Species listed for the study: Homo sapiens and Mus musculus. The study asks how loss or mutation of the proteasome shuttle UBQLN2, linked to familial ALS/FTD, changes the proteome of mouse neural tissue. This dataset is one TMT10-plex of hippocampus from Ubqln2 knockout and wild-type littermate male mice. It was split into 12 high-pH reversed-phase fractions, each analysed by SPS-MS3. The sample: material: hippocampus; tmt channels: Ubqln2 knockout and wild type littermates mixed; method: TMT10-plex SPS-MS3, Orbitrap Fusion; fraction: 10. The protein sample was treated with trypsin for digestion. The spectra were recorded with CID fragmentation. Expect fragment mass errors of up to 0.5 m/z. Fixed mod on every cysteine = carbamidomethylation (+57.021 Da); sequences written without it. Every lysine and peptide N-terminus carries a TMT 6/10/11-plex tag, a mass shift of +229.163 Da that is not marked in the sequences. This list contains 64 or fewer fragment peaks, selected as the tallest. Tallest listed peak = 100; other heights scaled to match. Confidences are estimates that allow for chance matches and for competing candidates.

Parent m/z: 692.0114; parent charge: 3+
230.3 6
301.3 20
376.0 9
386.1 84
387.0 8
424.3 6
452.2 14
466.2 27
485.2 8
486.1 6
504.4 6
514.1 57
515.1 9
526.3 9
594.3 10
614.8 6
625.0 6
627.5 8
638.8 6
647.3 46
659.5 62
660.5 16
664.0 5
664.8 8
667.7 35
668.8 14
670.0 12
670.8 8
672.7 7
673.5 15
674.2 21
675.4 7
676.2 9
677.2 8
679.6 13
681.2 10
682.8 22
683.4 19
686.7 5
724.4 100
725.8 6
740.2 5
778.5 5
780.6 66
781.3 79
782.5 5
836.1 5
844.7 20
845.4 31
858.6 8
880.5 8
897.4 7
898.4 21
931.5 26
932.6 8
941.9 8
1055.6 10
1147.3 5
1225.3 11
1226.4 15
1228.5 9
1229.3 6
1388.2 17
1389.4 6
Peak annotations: 724.4 [b12²⁺]; 386.1 [y3]; 781.3 [b13²⁺]; 514.1 [y4]; 667.7 [b11²⁺]; 845.4 [b14²⁺]; 301.3 [b1]; 594.3 [b10²⁺]; 515.1 [y4 isotope]; 387.0 [y3 isotope]; 627.5 [y5]; 740.2 [y6]
Proposed peptides:
1. APGGACMQNAM[+15.9949]LLQPNR: 0.85
2. something else: 0.15
PTMs: oxidation on M11 | Monoisotopic mass: 2073.0121 Da | Intensity explained: 39% | Bonds covered: 6 of 16 | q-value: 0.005 | Source protein: ADP-ribosylhydrolase ARH1 (Adprh, P54923) | Residues: 103-119 | Species: Mus musculus | Stretches of unproven order: P2-A10, P15-R17